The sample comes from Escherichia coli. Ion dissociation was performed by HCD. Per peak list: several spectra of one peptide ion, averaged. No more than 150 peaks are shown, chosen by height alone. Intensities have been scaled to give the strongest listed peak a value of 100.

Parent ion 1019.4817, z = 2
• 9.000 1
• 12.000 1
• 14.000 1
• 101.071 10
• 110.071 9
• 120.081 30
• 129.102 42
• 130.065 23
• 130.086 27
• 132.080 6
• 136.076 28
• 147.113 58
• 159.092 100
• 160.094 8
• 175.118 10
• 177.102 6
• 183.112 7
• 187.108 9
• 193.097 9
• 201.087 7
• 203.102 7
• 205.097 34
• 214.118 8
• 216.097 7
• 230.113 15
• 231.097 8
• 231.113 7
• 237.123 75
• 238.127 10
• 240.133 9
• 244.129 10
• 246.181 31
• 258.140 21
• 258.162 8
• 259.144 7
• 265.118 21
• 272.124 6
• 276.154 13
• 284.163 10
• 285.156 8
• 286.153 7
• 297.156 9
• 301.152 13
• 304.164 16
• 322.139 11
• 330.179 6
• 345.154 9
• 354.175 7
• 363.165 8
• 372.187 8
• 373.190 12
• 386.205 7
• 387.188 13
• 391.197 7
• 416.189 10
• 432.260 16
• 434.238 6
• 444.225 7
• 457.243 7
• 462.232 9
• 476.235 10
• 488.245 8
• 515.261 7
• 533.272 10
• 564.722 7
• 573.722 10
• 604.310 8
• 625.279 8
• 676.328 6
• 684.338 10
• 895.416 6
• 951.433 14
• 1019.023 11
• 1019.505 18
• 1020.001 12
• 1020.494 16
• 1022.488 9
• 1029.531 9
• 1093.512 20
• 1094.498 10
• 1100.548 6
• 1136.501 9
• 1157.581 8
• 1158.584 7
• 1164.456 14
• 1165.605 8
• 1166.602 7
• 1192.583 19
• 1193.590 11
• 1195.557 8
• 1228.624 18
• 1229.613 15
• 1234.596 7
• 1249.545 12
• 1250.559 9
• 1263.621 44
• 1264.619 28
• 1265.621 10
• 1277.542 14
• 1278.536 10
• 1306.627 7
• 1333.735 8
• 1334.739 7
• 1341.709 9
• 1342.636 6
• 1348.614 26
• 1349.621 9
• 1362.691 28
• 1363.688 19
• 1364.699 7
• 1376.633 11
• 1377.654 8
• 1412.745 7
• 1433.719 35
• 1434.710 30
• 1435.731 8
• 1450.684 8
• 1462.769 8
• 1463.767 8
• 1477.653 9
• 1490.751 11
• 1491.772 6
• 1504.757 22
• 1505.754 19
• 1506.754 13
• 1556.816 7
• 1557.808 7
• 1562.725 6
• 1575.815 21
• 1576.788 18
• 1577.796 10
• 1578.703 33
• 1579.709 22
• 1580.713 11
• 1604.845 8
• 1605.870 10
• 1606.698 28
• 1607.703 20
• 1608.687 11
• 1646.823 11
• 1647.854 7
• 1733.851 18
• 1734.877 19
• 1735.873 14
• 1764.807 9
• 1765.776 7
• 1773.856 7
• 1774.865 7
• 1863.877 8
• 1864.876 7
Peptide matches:
1. TYGC(+57.02)GSAIASSSLVTEWVK plus a sodium ion in place of a proton (+21.982 Da), site not determined | 0.99
Protein: Iron-sulfur cluster assembly scaffold protein IscU (iscU, P0ACD4)
Location: 60-78
Interpreted peaks: 159.092 = imm. W, 237.123 = a2, 147.113 = y1, 129.102 = y1-H2O, 1578.703 = a16, 246.181 = y2, 136.076 = imm. Y, 1606.698 = b16, 130.086 = y1-NH3, 1579.709 = a16 M+1, 265.118 = b2, 1607.703 = b16 M+1, 1228.624 = y11, 432.260 = y3, 1229.613 = y11 M+1, 1580.713 = a16 M+2, 322.139 = b3, 1608.687 = b16 M+2, 684.338 = y5, 238.127 = a2 M+1, 1341.709 = y12, 1157.581 = y10, 160.094 = imm. W M+1, 1773.856 = y17, 1774.865 = y17 M+1, 1412.745 = y13, 1557.808 = y15 M+1, 1556.816 = y15, 216.097 = int(GSA), 1158.584 = y10 M+1